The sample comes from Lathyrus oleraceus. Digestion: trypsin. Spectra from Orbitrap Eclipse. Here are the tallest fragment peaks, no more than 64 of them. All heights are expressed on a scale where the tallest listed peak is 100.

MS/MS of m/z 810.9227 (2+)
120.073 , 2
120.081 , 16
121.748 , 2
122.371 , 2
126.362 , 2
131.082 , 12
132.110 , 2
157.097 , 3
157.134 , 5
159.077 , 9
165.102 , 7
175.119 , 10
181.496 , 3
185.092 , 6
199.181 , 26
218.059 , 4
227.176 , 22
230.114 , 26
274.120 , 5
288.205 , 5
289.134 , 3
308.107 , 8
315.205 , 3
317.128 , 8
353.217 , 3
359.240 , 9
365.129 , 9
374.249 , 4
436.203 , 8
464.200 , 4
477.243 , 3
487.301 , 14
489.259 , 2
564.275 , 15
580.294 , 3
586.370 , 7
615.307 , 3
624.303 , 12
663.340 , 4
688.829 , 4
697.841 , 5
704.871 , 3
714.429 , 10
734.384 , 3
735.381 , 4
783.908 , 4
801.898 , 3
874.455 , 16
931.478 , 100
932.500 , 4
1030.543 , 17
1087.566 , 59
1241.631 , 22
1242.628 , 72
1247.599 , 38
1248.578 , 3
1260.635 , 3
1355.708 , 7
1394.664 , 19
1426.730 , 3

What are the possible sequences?
LLFC(cam)GVGC(cam)QVQALR (confidence 99%)

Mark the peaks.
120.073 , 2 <none>
120.081 , 16 <imm F>
121.748 , 2 <none>
122.371 , 2 <none>
126.362 , 2 <none>
131.082 , 12 <none>
132.110 , 2 <none>
157.097 , 3 <internal GV>
157.134 , 5 <none>
159.077 , 9 <none>
165.102 , 7 <none>
175.119 , 10 <y1>
181.496 , 3 <none>
185.092 , 6 <none>
199.181 , 26 <a2>
218.059 , 4 <internal C(cam)G>
227.176 , 22 <b2>
230.114 , 26 <none>
274.120 , 5 <none>
288.205 , 5 <y2>
289.134 , 3 <none>
308.107 , 8 <internal FC(cam)>
315.205 , 3 <none>
317.128 , 8 <internal C(cam)GV>
353.217 , 3 <none>
359.240 , 9 <y3>
365.129 , 9 <internal FC(cam)G>
374.249 , 4 <b3>
436.203 , 8 <none>
464.200 , 4 <internal FC(cam)GV>
477.243 , 3 <none>
487.301 , 14 <y4>
489.259 , 2 <none>
564.275 , 15 <none>
580.294 , 3 <none>
586.370 , 7 <y5>
615.307 , 3 <none>
624.303 , 12 <y11++>
663.340 , 4 <none>
688.829 , 4 <none>
697.841 , 5 <y12++>
704.871 , 3 <none>
714.429 , 10 <y6>
734.384 , 3 <none>
735.381 , 4 <none>
783.908 , 4 <none>
801.898 , 3 <none>
874.455 , 16 <y7>
931.478 , 100 <y8>
932.500 , 4 <none>
1030.543 , 17 <y9>
1087.566 , 59 <y10>
1241.631 , 22 <none>
1242.628 , 72 <none>
1247.599 , 38 <y11>
1248.578 , 3 <none>
1260.635 , 3 <none>
1355.708 , 7 <none>
1394.664 , 19 <y12>
1426.730 , 3 <none>

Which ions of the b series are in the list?
b2 and b3.

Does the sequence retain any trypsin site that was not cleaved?
Missed cleavages: none.

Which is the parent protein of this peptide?
7-hydroxymethyl chlorophyll a reductase, chloroplastic (KIW84_063495, A0A9D4W8Y7, Pisum sativum), residues 192 to 205.